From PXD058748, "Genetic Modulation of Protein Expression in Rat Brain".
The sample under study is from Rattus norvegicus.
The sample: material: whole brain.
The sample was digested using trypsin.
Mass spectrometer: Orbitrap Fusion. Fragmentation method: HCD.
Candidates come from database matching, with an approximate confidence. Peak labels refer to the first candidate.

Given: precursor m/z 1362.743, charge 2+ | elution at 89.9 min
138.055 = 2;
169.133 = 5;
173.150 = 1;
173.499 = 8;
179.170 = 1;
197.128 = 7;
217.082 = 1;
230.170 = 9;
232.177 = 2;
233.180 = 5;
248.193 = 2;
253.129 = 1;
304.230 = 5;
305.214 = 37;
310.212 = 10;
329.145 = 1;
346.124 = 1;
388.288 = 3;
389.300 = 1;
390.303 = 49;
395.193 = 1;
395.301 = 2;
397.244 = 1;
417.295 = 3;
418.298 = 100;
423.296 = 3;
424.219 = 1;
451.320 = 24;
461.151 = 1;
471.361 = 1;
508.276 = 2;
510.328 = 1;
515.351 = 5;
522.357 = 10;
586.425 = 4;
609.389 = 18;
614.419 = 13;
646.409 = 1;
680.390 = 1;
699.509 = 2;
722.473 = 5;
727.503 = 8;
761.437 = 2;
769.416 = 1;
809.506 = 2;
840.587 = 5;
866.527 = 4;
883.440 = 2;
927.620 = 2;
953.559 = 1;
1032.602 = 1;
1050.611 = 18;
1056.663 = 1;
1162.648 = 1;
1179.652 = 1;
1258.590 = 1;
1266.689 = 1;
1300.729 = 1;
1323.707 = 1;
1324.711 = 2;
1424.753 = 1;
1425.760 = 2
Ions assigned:
451.320  y1
522.357  y2
609.389  y3
722.473  y4
809.506  y5
866.527  y6
953.559  y7
1050.611  y8
1179.652  y9
1266.689  y10
1323.707  y11
1424.753  y12
418.298  b1
515.351  b2
614.419  b3
727.503  b4
840.587  b5
927.620  b6
1056.663  b7
1300.729  b9
1032.602  y8-H2O
390.303  a1
586.425  a3
699.509  a4
169.133  int(PV-CO)
197.128  int(PV)
217.082  int(SE)
310.212  int(PVL)
329.145  int(PSGS)
346.124  int(SEE)
423.296  int(PVLL)
461.151  int(SEED)
510.328  int(PVLLS)
305.214  whole tag
1425.760  y12+i
Putative peptide: (tmtpro)-IPVLLSEEDTGSEPSGSLSAK(tmtpro), near certain, 99%
Backbone bonds with an ion: 19 of 20